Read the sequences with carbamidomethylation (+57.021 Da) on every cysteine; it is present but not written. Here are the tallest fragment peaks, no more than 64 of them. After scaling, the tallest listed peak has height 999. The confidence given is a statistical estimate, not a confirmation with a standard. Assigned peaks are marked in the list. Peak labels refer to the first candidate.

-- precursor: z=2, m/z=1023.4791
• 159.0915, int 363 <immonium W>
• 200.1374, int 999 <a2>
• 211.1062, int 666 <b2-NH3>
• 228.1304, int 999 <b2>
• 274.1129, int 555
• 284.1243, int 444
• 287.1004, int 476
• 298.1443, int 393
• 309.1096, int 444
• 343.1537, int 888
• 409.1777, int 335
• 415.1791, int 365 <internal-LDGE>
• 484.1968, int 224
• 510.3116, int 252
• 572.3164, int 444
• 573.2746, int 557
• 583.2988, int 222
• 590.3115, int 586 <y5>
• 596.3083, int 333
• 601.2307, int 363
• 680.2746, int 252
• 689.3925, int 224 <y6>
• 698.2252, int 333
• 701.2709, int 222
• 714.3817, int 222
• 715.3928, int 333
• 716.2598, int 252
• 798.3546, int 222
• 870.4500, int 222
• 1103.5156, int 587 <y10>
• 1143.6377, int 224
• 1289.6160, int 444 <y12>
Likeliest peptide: NIDWLDGEGNDQVQESVK (prob. 90%)
Modified residues: none | Precursor error: +4.8 ppm | Share of listed intensity explained: 39% | Bonds covered: 5 of 17 | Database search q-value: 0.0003 | Taxon: Escherichia coli

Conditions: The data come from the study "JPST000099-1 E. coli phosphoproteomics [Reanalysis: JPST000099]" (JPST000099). The origin of the sample is Escherichia coli. Proteolytic enzyme: trypsin. Spectra were acquired on TripleTOF 5600.